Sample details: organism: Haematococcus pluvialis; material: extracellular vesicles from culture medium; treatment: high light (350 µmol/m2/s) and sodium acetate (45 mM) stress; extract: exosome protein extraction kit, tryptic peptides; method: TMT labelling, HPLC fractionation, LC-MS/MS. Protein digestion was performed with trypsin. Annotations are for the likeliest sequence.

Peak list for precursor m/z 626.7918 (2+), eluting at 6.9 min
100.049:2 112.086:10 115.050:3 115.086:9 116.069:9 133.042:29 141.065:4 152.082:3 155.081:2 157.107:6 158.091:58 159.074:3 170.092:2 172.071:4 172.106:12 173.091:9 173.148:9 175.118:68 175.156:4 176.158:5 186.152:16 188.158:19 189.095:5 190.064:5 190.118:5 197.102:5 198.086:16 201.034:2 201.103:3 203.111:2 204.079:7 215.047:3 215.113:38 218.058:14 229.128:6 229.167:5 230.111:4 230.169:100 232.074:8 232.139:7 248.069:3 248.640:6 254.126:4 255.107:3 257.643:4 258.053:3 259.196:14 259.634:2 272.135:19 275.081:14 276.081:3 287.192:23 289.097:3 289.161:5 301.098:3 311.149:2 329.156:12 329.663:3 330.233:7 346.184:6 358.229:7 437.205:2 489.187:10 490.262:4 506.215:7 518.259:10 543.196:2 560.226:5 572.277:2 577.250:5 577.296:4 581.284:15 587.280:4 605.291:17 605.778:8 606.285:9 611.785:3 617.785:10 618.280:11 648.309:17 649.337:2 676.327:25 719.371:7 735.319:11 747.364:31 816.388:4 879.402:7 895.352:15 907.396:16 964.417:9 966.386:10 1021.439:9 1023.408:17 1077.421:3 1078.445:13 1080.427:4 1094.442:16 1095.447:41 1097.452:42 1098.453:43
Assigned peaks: 112.086 = immonium R-NH3, 115.050 = internal GG, 133.042 = immonium C(cam), 157.107 = y1-H2O, 158.091 = y1-NH3, 172.071 = internal GGG, 175.118 = y1, 190.064 = internal C(cam)G-CO, 204.079 = internal AC(cam)-CO, 215.113 = y2-NH3, 218.058 = internal C(cam)G, 230.169 = cleaved tag, 232.074 = internal AC(cam), 232.139 = y2, 248.069 = internal C(cam)S, 259.196 = a1, 272.135 = y3-NH3, 275.081 = internal C(cam)GG, 287.192 = b1, 289.097 = internal AC(cam)G, 289.161 = y3, 329.156 = y4-NH3, 330.233 = a2, 346.184 = y4, 358.229 = b2, 489.187 = y5-NH3, 490.262 = a3, 506.215 = y5, 518.259 = b3, 560.226 = y6-NH3, 577.250 = y6, 577.296 = a4, 587.280 = b4-H2O, 605.291 = b4, 617.785 = precursor-H2O(2+), 618.280 = precursor-NH3(2+), 676.327 = b5, 719.371 = a6, 735.319 = y8, 747.364 = b6, 879.402 = a7, 895.352 = y9, 907.396 = b7, 964.417 = b8, 966.386 = y10, 1021.439 = b9
Possible peptides:
1) (tmt)-GAC(cam)SAAC(cam)GGGR (prob. 99%)
Formula: C44[13C]4H82N17[15N]O17S2; Calculated monoisotopic mass: 1251.5651 Da; Share of listed intensity explained: 61%; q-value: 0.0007; Protein match: A disintegrin and metalloproteinase with thrombospondin motifs 13 (HaLaN_15739, A0A699ZHE0); Precursor neutral mass: 1251.569 Da